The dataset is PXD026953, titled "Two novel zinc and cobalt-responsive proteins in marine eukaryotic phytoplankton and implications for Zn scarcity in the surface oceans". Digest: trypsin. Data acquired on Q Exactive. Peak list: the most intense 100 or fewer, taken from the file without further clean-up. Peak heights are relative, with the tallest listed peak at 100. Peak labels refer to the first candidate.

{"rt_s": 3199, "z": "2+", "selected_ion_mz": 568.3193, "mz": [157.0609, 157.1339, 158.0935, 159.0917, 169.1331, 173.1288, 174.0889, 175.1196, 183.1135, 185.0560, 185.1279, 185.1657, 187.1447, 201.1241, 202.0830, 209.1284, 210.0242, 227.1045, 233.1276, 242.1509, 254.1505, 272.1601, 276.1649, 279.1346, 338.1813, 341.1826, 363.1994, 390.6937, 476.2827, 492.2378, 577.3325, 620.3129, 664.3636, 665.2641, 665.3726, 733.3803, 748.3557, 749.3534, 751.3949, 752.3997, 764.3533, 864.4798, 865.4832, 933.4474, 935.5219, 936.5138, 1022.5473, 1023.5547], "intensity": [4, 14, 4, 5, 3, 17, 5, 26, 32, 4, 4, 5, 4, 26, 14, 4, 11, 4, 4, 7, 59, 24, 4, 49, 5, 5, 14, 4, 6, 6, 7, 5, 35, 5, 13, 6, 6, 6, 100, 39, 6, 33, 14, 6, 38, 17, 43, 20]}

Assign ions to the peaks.
y(1) +R (175.1196), y(2) +T (276.1649), y(3) +S (363.1994), y(4) +I (476.2827), y(5) +T (577.3325), y(6) +S (664.3636), y(7) +S (751.3949), y(8) +L (864.4798), y(9) +A (935.5219), y(10) +S (1022.5473), b(2) +IS (201.1241), b(3) +A (272.1601), y(1)-17 (158.0935), y(7)-18 (733.3803), b(2)-18 (183.1135), b(3)-18 (254.1505), a(2) (173.1288), int. AL-28 (157.1339), int. AL (185.1279), y(6) 13C (665.3726), y(7) 13C (752.3997), y(8) 13C (865.4832), y(10) 13C (1023.5547)

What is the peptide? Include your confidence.
ISALSSTISTR (99%)

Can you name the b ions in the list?
b2 and b3.

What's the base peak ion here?
The ion y(7) gives the peak at m/z 751.3949; it corresponds to the last 7 residues (SSTISTR), charge 1+.

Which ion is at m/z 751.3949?
m/z: 751.3949 | Ion: y(7) | Description: the last 7 residues (SSTISTR), charge 1+